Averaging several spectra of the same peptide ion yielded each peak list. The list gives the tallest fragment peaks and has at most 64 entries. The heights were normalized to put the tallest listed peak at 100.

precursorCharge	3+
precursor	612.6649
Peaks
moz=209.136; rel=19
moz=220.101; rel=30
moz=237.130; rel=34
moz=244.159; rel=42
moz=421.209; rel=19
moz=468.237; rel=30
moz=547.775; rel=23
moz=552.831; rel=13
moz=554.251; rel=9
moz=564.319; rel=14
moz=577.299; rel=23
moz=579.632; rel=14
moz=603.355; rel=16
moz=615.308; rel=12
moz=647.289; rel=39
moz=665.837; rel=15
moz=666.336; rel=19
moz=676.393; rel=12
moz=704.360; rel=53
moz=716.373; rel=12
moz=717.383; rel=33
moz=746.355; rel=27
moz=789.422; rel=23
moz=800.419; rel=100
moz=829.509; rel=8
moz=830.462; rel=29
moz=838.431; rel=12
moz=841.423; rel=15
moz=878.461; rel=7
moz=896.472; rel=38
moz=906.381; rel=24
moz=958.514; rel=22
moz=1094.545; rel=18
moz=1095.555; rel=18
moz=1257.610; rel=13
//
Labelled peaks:
ion	m/z
a2	209.136
b2	237.130
y2	244.159
b8 2+	421.209
PALAD internal	468.237
y16 3+	579.632
y11-H2O 2+	615.308
b13 2+	665.837
b13 2+ isotope	666.336
y6	676.393
b7	704.360
y13 2+	716.373
y15 2+	800.419
b8	841.423
y8	896.472
Peptide matches:
1. VHPALADHVGYLGYVPK 99%
PTMs: none
Elemental formula: C87H130N22O22
Calculated mass: 1834.9730 Da
Bonds covered: 9 of 16

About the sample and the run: The sample material stems from Zea mays. Fragmentation mode: CID.